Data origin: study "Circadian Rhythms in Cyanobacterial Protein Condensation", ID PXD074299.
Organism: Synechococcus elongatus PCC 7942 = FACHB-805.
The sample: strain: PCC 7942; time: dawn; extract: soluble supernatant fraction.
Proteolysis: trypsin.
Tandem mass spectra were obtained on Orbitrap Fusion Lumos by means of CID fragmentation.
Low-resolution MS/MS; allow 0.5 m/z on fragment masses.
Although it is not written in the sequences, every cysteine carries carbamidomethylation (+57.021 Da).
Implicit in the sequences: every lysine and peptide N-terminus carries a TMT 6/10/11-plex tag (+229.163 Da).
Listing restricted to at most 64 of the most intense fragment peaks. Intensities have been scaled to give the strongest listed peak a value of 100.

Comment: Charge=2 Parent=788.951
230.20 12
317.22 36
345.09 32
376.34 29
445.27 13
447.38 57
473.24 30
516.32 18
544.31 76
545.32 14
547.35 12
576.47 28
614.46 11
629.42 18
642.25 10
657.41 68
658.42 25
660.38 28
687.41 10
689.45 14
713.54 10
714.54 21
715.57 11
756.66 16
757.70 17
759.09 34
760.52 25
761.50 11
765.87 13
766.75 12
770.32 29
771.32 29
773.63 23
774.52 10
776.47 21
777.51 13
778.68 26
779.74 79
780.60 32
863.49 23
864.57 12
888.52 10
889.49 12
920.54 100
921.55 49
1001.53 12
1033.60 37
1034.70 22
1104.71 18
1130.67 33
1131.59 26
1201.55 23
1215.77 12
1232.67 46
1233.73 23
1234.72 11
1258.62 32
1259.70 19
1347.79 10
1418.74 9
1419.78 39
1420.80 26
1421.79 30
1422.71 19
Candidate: DQAIGSSLEAK
How sure: very strong, 99%
Lower-ranked matches: none
Modifications: only the fixed ones
Chemical formula: C62[13C]8H119N15[15N]2O23
Monoisotopic mass: 1575.8874 Da
Share of listed intensity explained: 64%
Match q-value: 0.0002
From protein: Isoleucine--tRNA ligase (ileS, Q5N1G1)
Observed mass: 1575.887 Da
What each peak is:
317.22	a1
345.09	b1
376.34	y1
445.27	a2
447.38	y2
473.24	b2
516.32	a3
544.31	b3
545.32	b3 13C
576.47	y3
629.42	a4
657.41	b4
658.42	b4 13C
689.45	y4
714.54	b5
715.57	b5 13C
776.47	y5
777.51	y5 13C
779.74	precursor-H2O 2+
863.49	y6
864.57	y6 13C
888.52	b7
920.54	y7
921.55	y7 13C
1001.53	b8
1033.60	y8
1034.70	y8 13C
1104.71	y9
1130.67	b9
1131.59	b9 13C
1201.55	b10
1232.67	y10
1233.73	y10 13C